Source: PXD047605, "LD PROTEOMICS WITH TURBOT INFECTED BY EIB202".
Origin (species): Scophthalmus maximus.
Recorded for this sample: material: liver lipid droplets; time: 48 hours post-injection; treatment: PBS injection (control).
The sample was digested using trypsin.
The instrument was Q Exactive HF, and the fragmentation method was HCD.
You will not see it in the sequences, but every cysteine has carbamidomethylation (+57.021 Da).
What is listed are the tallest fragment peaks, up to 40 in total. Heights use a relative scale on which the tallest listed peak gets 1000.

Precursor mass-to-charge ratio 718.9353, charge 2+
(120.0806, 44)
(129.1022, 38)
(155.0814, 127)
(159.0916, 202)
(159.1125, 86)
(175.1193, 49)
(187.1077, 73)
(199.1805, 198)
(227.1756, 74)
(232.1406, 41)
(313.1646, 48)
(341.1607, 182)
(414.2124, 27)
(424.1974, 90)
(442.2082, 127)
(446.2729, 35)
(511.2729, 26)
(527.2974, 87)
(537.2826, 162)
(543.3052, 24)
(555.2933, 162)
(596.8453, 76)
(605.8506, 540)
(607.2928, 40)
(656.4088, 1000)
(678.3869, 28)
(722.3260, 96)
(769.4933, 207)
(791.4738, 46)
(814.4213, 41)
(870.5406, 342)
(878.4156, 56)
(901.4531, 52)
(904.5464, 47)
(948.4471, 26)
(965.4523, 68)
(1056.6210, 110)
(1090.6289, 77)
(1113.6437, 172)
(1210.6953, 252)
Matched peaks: 175.1193 is y1 +R, 232.1406 is y2 +G, 446.2729 is y4 +TI, 656.4088 is y6 +PI, 769.4933 is y7 +L, 870.5406 is y8 +T, 1056.6210 is y9 +W, 1113.6437 is y10 +G, 1210.6953 is y11 +P, 605.8506 is y11++, 227.1756 is b2 +LI, 596.8453 is y11-H2O++, 199.1805 is a2, 155.0814 is internal PG, 341.1607 is internal PGW, 442.2082 is internal PGWT, 555.2933 is internal PGWTL, 159.0916 is W immonium
Proposed peptides:
#1 LIPGWTLPITIGR: confident
Chemical formula: C69H113N17O16
Mass error: +0.6 ppm
Explained intensity: 75%
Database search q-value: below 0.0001
Stretches of unproven order: P8-I9, T10-I11
Looks chimeric with: SVLLQHILADVSGVDWM[Oxidation]VR (3+), giving 187.1077 is b2, 722.3260 is y5, 791.4738 is b7, 878.4156 is y7, 965.4523 is y8, 1090.6289 is b10